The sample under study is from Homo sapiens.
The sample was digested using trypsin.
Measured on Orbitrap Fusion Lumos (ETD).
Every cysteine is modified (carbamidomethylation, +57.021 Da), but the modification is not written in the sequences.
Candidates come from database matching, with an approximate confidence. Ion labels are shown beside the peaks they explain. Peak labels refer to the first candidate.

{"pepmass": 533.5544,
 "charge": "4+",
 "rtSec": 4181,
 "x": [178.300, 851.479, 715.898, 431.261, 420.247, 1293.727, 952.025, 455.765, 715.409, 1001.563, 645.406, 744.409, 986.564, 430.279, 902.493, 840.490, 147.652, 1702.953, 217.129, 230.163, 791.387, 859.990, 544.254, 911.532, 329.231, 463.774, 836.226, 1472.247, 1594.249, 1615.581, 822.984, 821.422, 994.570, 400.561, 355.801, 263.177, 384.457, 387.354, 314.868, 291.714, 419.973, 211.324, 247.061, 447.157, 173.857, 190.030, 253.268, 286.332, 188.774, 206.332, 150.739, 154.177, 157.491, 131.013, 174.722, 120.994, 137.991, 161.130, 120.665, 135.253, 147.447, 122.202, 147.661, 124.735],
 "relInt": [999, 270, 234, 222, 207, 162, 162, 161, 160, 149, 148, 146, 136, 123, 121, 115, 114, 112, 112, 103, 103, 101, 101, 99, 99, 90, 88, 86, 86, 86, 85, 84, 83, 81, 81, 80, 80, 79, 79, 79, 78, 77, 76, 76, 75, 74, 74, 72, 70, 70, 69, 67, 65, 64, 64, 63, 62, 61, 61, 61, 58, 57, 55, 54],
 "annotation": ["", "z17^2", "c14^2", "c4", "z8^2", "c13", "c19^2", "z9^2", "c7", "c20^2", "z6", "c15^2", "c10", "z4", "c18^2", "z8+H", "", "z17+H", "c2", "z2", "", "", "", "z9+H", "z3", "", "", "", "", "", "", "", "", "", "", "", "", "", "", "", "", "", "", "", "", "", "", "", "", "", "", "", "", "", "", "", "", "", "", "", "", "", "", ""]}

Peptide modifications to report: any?
No, none.

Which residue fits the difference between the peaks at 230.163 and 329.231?
A difference of 99.068 is observed; it matches valine (V), residue mass 99.068.

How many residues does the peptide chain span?
It has 21 residues.

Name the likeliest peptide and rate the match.
QATINIGTIGHVAHGKSTVVK (99%)

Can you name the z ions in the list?
z2, z3, z4, z6, z8, z9 and z17.